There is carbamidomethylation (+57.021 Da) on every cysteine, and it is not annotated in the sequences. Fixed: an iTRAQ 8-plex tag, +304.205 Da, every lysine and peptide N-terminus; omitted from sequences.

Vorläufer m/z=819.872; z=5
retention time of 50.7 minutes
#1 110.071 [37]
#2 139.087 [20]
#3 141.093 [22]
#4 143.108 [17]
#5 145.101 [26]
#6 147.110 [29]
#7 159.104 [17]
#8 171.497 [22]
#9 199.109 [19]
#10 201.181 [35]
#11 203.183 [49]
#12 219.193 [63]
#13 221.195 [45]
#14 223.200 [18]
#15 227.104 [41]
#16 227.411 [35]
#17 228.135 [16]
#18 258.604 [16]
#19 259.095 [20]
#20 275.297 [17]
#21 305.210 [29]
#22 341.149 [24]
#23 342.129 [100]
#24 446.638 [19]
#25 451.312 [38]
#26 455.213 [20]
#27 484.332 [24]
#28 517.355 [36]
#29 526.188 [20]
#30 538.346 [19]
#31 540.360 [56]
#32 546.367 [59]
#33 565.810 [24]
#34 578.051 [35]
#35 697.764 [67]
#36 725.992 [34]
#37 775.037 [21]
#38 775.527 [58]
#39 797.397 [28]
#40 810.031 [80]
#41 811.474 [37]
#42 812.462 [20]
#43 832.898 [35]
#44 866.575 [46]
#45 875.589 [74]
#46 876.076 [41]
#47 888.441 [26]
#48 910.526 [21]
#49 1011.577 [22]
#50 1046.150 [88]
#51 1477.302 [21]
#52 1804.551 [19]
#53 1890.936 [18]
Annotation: 451.312 = y1; 538.346 = y2; 811.474 = y4; 910.526 = y5; 1011.577 = y6; 797.397 = y12++; 446.638 = b4+++; 725.992 = b5++; 484.332 = b5+++; 775.527 = b6++; 517.355 = b6+++; 546.367 = b7+++; 875.589 = b8++; 1046.150 = b11++; 697.764 = b11+++; 565.810 = y7-H2O++; 888.441 = y14-NH3++; 810.031 = b7-H2O++; 866.575 = b8-H2O++; 199.109 = internal PE-CO; 227.104 = internal PE; 228.135 = internal VQ; 342.129 = internal PED; 455.213 = internal IPED; 110.071 = imm. H; 305.210 = tag ion
Possible identities: {"KKPALVSIPEDIVQAEAGGMHTVCLSK": "90%"}
PTMs: only the fixed ones
Molecular formula: C153[13C]28H308N46[15N]4O51S2
Protein: Regulator of chromosome condensation (RCC1, A0A452G9R9)

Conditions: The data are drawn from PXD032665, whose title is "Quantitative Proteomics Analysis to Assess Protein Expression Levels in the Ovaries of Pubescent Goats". Derived from Capra hircus. Sample details: strain: Anhui white goat; material: ovary; itraq mix: prepubertal and pubertal ovaries. Proteins were digested with trypsin. Mass spectrometer used: Q Exactive HF.